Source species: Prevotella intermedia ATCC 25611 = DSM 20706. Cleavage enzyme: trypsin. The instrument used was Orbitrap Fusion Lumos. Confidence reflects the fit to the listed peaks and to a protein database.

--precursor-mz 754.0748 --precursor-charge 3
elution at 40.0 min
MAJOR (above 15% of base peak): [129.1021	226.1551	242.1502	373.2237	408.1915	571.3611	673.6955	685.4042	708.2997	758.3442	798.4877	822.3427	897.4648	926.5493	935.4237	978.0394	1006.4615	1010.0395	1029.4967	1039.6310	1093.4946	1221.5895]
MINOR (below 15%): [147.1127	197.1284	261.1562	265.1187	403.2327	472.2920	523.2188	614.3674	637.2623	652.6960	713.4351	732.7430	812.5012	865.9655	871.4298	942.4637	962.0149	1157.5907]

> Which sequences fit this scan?
GALPKFVVNIKSALNANDM[Oxidation]NK
Confidence: 99%

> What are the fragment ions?
129.10 (y1-H2O), 1093.49 (y10), 226.16 (int. PK), 1029.50 (y10-CH4SO), 822.34 (y7), 926.55 (b9), 897.46 (y16(2+)), 1010.04 (y18(2+)), 1039.63 (b10), 1221.59 (y11), 685.40 (int. PKFVVN), 978.04 (y18-CH4SO(2+)), 571.36 (int. PKFVV), 708.30 (y6), 373.22 (int. PKF), 1006.46 (y9), 673.70 (y18(3+)), 935.42 (y8), 758.34 (y7-CH4SO), 408.19 (y3), 242.15 (b3), 812.50 (b8), 942.46 (y9-CH4SO), 1157.59 (y11-CH4SO), 713.44 (b7), 614.37 (b6), 732.74 (precursor-CH4SO(3+)), 523.22 (y4), 637.26 (y5), 472.29 (int. PKFV), 871.43 (y8-CH4SO), 147.11 (y1), 261.16 (y2)